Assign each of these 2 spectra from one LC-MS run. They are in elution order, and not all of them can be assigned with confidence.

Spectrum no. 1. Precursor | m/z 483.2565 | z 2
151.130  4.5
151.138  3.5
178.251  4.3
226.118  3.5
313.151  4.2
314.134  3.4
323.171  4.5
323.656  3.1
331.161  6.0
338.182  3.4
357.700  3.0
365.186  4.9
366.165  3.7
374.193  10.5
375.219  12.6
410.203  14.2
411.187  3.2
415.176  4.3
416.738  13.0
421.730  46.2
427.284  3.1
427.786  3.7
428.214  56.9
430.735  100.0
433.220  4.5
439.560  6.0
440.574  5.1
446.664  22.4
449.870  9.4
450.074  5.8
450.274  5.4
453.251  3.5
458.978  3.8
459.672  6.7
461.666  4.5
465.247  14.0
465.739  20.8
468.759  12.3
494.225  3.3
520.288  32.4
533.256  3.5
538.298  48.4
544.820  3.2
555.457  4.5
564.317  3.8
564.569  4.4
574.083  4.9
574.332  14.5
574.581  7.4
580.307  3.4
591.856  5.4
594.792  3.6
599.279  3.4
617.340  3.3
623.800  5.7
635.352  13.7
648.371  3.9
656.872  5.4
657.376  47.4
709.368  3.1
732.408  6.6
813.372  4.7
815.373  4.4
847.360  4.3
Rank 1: PAGIQAPPQS [0.50]; else SLHSLPPQS [0.35]
More than one sequence is compatible with the scan.
Precursor neutral mass: 964.498 Da
What each peak is for the leading candidate: b(3) at 226.118 | y(3)-H2O at 313.151 | y(3)-NH3 at 314.134 | internal PPQ at 323.171 | y(3) at 331.161 | y(4)-H2O at 410.203 | y(4)-NH3 at 411.187 | y(4) at 428.214 | b(6)-H2O at 520.288 | b(6) at 538.298 | b(7)-H2O at 617.340 | b(7) at 635.352 | b(8) at 732.408

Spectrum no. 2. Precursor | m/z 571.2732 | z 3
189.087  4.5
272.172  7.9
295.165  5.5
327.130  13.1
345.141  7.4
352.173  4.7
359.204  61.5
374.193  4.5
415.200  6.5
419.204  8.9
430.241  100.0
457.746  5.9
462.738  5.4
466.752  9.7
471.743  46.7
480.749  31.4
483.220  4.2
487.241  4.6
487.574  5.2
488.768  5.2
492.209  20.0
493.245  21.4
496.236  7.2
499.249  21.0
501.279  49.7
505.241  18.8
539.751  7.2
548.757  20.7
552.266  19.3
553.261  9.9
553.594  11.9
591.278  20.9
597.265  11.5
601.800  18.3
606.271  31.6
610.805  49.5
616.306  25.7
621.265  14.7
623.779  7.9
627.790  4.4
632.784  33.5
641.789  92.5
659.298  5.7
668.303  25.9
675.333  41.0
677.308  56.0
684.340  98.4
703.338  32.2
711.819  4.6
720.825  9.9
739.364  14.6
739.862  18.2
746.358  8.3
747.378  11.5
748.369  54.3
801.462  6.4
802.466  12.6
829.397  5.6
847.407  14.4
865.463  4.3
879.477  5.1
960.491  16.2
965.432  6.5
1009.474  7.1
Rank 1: DTQFVRFDSDAASPR [0.99]
Precursor neutral mass: 1710.798 Da
What each peak is: a(2) at 189.087 | y(2) at 272.172 | b(3)-H2O at 327.130 | b(3) at 345.141 | y(7)²⁺ at 352.173 | y(3) at 359.204 | b(6)²⁺ at 374.193 | internal RFD at 419.204 | y(4) at 430.241 | y(9)²⁺ at 483.220 | b(4) at 492.209 | b(8)-H2O²⁺ at 496.236 | y(13)³⁺ at 499.249 | y(5) at 501.279 | b(8)²⁺ at 505.241 | b(9)-H2O²⁺ at 539.751 | b(9)²⁺ at 548.757 | y(10)-H2O²⁺ at 552.266 | b(5) at 591.278 | b(10)-H2O²⁺ at 597.265 | y(11)-H2O²⁺ at 601.800 | b(10)²⁺ at 606.271 | y(11)²⁺ at 610.805 | y(6) at 616.306 | b(11)-H2O²⁺ at 632.784 | b(11)²⁺ at 641.789 | b(12)-H2O²⁺ at 668.303 | y(12)-H2O²⁺ at 675.333 | b(12)²⁺ at 677.308 | y(12)²⁺ at 684.340 | y(7) at 703.338 | b(13)-H2O²⁺ at 711.819 | b(13)²⁺ at 720.825 | y(13)-H2O²⁺ at 739.364 | y(13)-NH3²⁺ at 739.862 | b(6) at 747.378 | y(13)²⁺ at 748.369 | y(9) at 965.432 | b(8) at 1009.474

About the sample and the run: The sample under study is from Homo sapiens. Immunopeptidome study searching for HLA class I ligands derived from upstream open reading frames (uORFs) in malignant and benign tissues to find tumor-associated antigens. This deposit holds only benign CD34-enriched hematopoietic progenitor cells from five donors, each measured in 3 to 5 technical replicate injections. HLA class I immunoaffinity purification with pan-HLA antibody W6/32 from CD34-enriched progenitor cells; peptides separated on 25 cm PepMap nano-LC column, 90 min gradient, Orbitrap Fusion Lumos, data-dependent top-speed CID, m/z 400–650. The sample: material: CD34-enriched hematopoietic progenitor cells from mobilized blood; clinical group: benign (no hematological malignancy); extract: HLA class I peptides (W6/32 immunoaffinity); method: nano-LC-MS/MS, Orbitrap Fusion Lumos, CID, positive. Measurement was carried out with no protease digestion. The fragments were produced by CID.